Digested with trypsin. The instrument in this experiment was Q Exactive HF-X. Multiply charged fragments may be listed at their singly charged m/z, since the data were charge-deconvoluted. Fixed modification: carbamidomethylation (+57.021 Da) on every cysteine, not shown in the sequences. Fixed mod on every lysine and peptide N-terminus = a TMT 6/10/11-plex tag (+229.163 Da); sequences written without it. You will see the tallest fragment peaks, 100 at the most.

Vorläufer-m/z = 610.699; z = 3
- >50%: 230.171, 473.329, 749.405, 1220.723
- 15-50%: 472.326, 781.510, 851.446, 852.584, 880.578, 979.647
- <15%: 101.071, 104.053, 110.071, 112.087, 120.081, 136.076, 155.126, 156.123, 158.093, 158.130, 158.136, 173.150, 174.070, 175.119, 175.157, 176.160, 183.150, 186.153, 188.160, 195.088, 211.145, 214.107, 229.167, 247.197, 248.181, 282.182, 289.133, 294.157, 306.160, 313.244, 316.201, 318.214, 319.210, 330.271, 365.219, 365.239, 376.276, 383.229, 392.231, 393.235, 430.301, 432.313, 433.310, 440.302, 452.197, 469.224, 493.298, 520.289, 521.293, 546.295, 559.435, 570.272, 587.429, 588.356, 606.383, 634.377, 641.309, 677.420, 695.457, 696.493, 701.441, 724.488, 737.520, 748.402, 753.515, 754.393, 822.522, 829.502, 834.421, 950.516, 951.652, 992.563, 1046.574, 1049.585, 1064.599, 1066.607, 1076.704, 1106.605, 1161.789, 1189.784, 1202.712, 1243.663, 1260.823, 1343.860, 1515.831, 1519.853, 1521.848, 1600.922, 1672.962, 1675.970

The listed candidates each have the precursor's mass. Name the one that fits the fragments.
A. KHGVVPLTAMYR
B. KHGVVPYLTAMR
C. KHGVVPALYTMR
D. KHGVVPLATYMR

KHGVVPLATYMR, choice D. Number of matched b and y ions: 16 for A, 14 for B, 16 for C and 19 for D.

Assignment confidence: secure
Peak identities: 104.053 is imm(M), 110.071 is imm(H), 112.087 is imm(R-NH3), 136.076 is imm(Y), 158.093 is y1-NH3, 175.119 is y1, 230.171 is whole tag, 282.182 is PLA internal, 289.133 is y2-NH3, 294.157 is HGV internal, 306.160 is y2, 383.229 is PLAT internal, 452.197 is y3-NH3, 469.224 is y3, 546.295 is PLATY internal, 559.435 is a1, 570.272 is y4, 587.429 is b1, 641.309 is y5, 696.493 is a2, 724.488 is b2, 753.515 is a3, 754.393 is y6, 781.510 is b3, 834.421 is y7-NH3, 851.446 is y7, 852.584 is a4, 880.578 is b4, 950.516 is y8, 951.652 is a5, 979.647 is b5, 1049.585 is y9, 1076.704 is b6, 1106.605 is y10, 1161.789 is a7, 1189.784 is b7, 1243.663 is y11, 1260.823 is b8, 1343.860 is b9-H2O